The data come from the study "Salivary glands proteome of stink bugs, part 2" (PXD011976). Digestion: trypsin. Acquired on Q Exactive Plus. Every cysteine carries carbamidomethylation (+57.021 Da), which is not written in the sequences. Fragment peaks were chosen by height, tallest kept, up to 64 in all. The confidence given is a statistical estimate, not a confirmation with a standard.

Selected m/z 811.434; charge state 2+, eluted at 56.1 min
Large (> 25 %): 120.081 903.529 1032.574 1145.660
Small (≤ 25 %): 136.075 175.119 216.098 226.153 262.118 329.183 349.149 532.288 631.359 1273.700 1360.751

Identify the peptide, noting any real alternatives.
1. FNSQLEPLYELLR (confidence 0.99)

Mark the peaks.
120.081 imm(F), 136.075 imm(Y), 175.119 y1, 216.098 internal SQ, 262.118 b2, 329.183 internal SQL, 349.149 b3, 903.529 y7, 1032.574 y8, 1145.660 y9, 1273.700 y10, 1360.751 y11

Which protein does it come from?
General transcription factor IIE subunit 1 (NEZAVI_LOCUS10802, A0A9P0MR30), residues 181 to 193.

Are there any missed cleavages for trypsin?
None were missed.

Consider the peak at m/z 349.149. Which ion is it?
m/z 349.149 corresponds to b3, i.e. the first 3 residues (FNS), charge 1+.